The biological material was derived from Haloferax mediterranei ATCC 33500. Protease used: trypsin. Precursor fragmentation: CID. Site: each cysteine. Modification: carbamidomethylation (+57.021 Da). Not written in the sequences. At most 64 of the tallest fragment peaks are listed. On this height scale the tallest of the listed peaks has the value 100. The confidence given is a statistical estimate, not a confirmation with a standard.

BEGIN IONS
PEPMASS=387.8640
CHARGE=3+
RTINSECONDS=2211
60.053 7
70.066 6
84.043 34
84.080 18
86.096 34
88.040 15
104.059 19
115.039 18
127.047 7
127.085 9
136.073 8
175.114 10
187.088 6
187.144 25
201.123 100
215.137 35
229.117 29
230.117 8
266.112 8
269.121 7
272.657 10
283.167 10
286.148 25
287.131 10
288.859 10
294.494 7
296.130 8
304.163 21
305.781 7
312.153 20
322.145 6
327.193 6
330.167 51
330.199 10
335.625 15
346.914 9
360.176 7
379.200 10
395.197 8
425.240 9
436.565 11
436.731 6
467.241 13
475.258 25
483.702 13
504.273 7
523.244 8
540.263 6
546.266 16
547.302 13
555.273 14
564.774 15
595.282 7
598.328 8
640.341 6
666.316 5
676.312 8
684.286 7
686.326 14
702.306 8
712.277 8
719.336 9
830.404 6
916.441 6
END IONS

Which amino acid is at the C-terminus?
Arginine [R].

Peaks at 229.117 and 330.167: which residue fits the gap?
Gap 101.050: threonine (T), residue mass 101.048.

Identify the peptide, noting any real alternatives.
DLTLDEK[Carbamyl]ER (90%)

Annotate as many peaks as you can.
201.123 -> a_2, 330.167 -> b_3, 84.043 -> E-18 immonium, 86.096 -> L/I immonium, 229.117 -> b_2, 286.148 -> y_2-18, 475.258 -> y_3, 304.163 -> y_2, 312.153 -> b_3-18, 88.040 -> a_1, 467.241 -> y_7(2+), 287.131 -> y_2-17, 425.240 -> b_4-18, 719.336 -> y_5, 702.306 -> y_5-17, 360.176 -> y_5(2+), 916.441 -> y_7-17, 540.263 -> b_5-18

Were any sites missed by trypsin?
None.

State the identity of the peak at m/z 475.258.
That's y_3 at m/z 475.258, in other words the last 3 residues (KER), charge 1+.

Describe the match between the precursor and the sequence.
The theoretical m/z is 387.8631, which gives an error of +2.4 ppm.